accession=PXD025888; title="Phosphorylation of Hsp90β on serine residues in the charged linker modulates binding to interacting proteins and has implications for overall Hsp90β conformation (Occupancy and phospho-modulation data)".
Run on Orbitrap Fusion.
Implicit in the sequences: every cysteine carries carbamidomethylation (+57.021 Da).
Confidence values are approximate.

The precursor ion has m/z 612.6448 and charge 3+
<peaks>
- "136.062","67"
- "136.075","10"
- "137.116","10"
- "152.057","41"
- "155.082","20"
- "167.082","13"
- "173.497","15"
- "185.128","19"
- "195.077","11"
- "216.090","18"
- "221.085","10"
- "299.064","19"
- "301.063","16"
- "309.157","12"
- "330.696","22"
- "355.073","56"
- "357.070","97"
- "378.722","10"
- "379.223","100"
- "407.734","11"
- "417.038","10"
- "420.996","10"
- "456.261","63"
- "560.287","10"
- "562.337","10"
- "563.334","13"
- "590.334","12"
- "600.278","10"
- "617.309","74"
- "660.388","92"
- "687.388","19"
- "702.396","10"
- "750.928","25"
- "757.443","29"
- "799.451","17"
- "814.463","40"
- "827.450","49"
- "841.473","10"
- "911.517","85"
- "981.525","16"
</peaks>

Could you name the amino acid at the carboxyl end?
Arginine, R.

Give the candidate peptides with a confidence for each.
AS[Phospho]PPPQGPLPGPPGALHR[Label:13C(6)15N(4)]
Est. probability: 99%

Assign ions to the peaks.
{"155.08": "int GP", "185.13": "y1", "309.16": "int GPPG", "330.70": "y6^2+", "379.22": "y7^2+", "407.73": "y8^2+", "456.26": "y9^2+", "560.29": "b6-98", "563.33": "y5", "590.33": "int PPQGPL", "617.31": "b7-98", "660.39": "y6", "702.40": "y14^2+", "750.93": "y15^2+", "757.44": "y7", "799.45": "y16^2+", "814.46": "y8", "827.45": "b9-98", "911.52": "y9", "981.53": "b11-98"}

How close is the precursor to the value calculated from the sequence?
The m/z should be 612.6446 in theory, so the error is +0.4 ppm.

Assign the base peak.
For m/z 379.223, the assignment is y7^2+: the last 7 residues (PPGALHR), charge 2+.

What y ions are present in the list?
y1, y5, y6, y7, y8, y9, y14, y15 and y16.

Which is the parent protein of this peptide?
OTU domain-containing protein 5 (OTUD5, Q96G74), residues 63 to 80.